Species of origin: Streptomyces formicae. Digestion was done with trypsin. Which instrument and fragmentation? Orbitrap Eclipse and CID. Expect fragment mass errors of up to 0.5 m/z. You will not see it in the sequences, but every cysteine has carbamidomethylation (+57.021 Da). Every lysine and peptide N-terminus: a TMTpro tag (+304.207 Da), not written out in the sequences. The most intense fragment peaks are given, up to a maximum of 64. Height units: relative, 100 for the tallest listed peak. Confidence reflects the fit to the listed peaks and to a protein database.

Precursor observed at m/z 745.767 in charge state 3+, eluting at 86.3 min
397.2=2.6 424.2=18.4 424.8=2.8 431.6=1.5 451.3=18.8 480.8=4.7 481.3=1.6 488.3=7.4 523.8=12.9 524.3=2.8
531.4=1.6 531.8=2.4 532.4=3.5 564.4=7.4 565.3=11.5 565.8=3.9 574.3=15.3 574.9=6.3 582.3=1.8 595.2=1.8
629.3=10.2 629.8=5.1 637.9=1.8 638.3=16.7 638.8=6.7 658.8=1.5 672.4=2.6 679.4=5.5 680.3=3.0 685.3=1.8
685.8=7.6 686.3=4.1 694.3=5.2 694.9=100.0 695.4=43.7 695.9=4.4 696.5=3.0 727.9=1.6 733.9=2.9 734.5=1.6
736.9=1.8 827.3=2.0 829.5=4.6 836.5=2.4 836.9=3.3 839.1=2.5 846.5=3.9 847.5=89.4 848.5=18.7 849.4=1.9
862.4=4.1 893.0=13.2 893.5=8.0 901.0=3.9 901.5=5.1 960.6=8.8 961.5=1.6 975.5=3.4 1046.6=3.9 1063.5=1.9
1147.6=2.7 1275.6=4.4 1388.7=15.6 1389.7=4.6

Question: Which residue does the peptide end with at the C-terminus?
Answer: Lysine, i.e. K.

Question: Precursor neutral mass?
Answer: 2234.279 Da, obtained as 3 × (m/z − 1.00728).

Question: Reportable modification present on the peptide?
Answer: No.

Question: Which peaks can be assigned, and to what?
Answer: 451.3 -> y1 +K, 564.4 -> y2 +L, 679.4 -> y3 +D, 847.5 -> y5 +PA, 424.2 -> y5 2+, 960.6 -> y6 +L, 480.8 -> y6 2+, 901.5 -> y14 2+, 694.3 -> b3 +EPY, 862.4 -> b5 +PA, 975.5 -> b6 +L, 1046.6 -> b7 +A, 523.8 -> b7 2+, 1147.6 -> b8 +T, 574.3 -> b8 2+, 1275.6 -> b9 +Q, 638.3 -> b9 2+, 1388.7 -> b10 +L, 694.9 -> b10 2+, 836.5 -> b13 2+ +PAD, 893.0 -> b14 2+ +L, 829.5 -> y5-H2O, 565.3 -> b8-H2O 2+, 629.3 -> b9-H2O 2+, 680.3 -> y3 13C, 848.5 -> y5 13C, 961.5 -> y6 13C, 1389.7 -> b10 13C

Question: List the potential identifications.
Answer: EPYPALATQLPADLK
Estimated confidence: 0.99

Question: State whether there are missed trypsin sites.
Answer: No missed cleavages.

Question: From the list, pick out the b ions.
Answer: b3, b5, b6, b7, b8, b9, b10, b13 and b14.

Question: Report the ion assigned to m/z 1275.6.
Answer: Peak m/z 1275.6 -> b9: the first 9 residues (EPYPALATQ), charge 1+.

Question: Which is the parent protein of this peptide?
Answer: ABC-type dipeptide transport system, periplasmic component (KY5_2634, A0A291Q7R3), residues 103 to 117.